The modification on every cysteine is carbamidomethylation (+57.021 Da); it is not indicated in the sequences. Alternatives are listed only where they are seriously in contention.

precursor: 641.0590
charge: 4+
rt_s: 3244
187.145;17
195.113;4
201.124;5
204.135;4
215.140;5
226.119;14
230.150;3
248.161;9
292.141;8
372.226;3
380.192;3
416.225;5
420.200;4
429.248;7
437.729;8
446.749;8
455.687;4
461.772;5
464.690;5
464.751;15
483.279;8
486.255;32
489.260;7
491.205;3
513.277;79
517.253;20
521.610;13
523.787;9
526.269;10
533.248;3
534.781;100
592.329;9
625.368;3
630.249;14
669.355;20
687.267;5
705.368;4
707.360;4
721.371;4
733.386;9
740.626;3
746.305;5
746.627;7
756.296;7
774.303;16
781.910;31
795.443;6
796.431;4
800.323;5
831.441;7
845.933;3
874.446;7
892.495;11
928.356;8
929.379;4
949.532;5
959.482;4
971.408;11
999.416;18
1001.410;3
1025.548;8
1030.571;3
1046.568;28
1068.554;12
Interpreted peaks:
* 204.135 = y2
* 795.443 = y9
* 892.495 = y10
* 446.749 = y10^2+
* 1046.568 = y12
* 523.787 = y12^2+
* 669.355 = y15^2+
* 733.386 = y17^2+
* 489.260 = y17^3+
* 781.910 = y18^2+
* 521.610 = y18^3+
* 845.933 = y20^2+
* 630.249 = b6
* 687.267 = b7
* 774.303 = b8
* 464.690 = b10^2+
* 999.416 = b11
* 756.296 = b8-H2O
* 455.687 = b10-H2O^2+
* 491.205 = b11-H2O^2+
* 746.305 = a8
* 226.119 = PGA internal
* 292.141 = PGH internal
* 380.192 = PGAPG internal
* 517.253 = PGAPGH internal
Best hit: GDRGEN[Deamidated]GSPGAPGAPGHPGPPGPVGPSGK (0.85)
Formula: C108H165N35O38
Calculated monoisotopic mass: 2560.2055 Da
Precursor mass error: +0.6 ppm
Bonds covered: 12 of 28
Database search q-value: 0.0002

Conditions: Cleavage enzyme: trypsin. Peptides were fragmented with HCD and the spectra were recorded on Q Exactive HF.